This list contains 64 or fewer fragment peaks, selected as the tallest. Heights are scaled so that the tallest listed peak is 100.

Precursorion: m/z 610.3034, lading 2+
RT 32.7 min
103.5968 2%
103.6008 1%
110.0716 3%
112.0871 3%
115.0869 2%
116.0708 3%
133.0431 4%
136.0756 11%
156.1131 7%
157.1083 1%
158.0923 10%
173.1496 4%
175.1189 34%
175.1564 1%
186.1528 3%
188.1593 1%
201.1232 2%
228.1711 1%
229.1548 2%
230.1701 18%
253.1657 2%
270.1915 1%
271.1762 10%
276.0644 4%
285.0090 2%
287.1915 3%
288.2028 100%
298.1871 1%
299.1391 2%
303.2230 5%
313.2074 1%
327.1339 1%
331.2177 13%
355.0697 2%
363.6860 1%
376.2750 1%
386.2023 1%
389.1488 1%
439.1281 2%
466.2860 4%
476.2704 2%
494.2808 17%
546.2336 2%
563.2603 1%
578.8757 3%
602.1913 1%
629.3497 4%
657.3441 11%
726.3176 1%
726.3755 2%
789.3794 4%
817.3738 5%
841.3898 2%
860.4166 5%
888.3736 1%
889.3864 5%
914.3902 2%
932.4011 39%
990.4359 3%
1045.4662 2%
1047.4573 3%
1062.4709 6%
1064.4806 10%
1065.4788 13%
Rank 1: (+229.16)-TYYC(+57.02)DLR (99%)
Mods: a TMT 6/10/11-plex tag on the N-terminus and carbamidomethylation on C4; Formula: C51[13C]4H83N12[15N]O16S; Precursor mass error: +1.4 ppm; Intensity explained: 77%; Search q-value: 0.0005; Source protein: Mitochondrial carrier 2 (Mtch2, A0A8I6AK45); Location: 412-418; Species: Rattus norvegicus; Measured neutral mass: 1218.592 Da; Residues whose order the peaks leave open: none
Ion assignments: [(112.09, "imm(R-NH3)"), (133.04, "imm(C(cam))"), (136.08, "imm(Y)"), (157.11, "y1-H2O"), (158.09, "y1-NH3"), (175.12, "y1"), (230.17, "intact tag"), (270.19, "y2-H2O"), (271.18, "y2-NH3"), (276.06, "internal C(+57.02)D"), (288.20, "y2"), (299.14, "internal YY-CO"), (303.22, "a1"), (327.13, "internal YY"), (331.22, "b1"), (386.20, "y3-NH3"), (389.15, "internal C(+57.02)DL"), (439.13, "internal YC(+57.02)D"), (466.29, "a2"), (476.27, "b2-H2O"), (494.28, "b2"), (546.23, "y4-NH3"), (563.26, "y4"), (602.19, "internal YYC(+57.02)D"), (629.35, "a3"), (657.34, "b3"), (726.32, "y5"), (789.38, "a4"), (817.37, "b4"), (889.39, "y6"), (914.39, "b5-H2O"), (932.40, "b5")]

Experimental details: The sample comes from Rattus norvegicus. The digestion used trypsin. Recorded with HCD fragmentation (instrument: Q Exactive).